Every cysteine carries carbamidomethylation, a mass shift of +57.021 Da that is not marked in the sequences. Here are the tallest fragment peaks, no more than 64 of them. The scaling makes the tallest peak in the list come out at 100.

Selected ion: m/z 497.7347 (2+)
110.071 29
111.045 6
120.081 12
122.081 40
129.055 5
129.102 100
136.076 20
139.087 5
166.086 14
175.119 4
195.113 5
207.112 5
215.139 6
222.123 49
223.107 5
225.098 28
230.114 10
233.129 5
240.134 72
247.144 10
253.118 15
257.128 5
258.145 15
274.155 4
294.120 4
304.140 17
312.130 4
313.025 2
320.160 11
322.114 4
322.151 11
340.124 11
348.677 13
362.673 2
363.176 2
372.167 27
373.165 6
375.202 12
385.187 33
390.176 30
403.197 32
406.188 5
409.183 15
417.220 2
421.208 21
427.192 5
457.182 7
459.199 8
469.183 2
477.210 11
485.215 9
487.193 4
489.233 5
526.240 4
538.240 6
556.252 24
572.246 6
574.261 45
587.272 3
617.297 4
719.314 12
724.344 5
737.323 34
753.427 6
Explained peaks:
110.071	imm H
120.081	imm F
136.076	imm Y
166.086	y1
225.098	SH internal
240.134	b2-H2O
253.118	y2
258.145	b2
294.120	SHS-H2O internal
304.140	PSH-H2O internal
312.130	SHS internal
322.151	PSH internal
362.673	b6-H2O(2+)
372.167	y3-H2O
390.176	y3
403.197	b3-H2O
406.188	b7-H2O(2+)
409.183	PSHS internal
421.208	b3
459.199	y4-H2O
477.210	y4
485.215	YPSH internal
556.252	y5-H2O
574.261	y5
719.314	y6-H2O
724.344	b6-H2O
737.323	y6
ID: EKYPSHSF (confidence 99%)
Modified residues: none
Chemical formula: C46H63N11O14
Matched intensity: 56%
Protein match: Inositol monophosphatase 1 (IMPA1, P29218)
Species: Homo sapiens
Observed mass: 993.455 Da
Residues the ladder does not order: E1-K2

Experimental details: The sample was sourced from Homo sapiens. MS/MS fragmentation: HCD.